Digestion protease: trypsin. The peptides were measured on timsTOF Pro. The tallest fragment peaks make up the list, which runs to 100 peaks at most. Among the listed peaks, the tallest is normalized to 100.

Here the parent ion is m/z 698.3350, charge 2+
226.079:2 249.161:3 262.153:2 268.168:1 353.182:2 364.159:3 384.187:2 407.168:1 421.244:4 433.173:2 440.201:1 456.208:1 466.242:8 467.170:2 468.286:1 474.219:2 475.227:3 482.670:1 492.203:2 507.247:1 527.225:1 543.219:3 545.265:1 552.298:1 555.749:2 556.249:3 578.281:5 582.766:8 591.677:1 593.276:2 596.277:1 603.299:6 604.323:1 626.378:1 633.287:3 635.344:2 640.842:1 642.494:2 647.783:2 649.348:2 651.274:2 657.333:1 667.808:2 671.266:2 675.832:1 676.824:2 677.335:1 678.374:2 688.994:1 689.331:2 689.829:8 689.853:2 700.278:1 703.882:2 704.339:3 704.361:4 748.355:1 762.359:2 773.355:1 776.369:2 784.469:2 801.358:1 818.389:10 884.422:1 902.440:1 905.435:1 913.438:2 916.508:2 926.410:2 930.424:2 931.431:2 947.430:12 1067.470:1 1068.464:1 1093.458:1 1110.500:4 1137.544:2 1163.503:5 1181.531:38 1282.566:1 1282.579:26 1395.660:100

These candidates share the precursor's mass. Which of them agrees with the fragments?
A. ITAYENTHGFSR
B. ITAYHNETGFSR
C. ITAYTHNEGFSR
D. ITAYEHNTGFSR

A (ITAYENTHGFSR).

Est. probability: 0.99
Matched peaks: 262.15 -> y2, 268.17 -> b3-H2O, 466.24 -> y4, 474.22 -> y8++, 555.75 -> y9++, 556.25 -> y9++ 13C, 578.28 -> b5, 603.30 -> y5, 689.33 -> parent-H2O++, 689.83 -> parent-NH3++, 704.34 -> y6, 801.36 -> y7-NH3, 818.39 -> y7, 902.44 -> a8, 930.42 -> b8, 947.43 -> y8, 1093.46 -> y9-NH3, 1110.50 -> y9, 1181.53 -> y10, 1282.58 -> y11, 1395.66 -> parent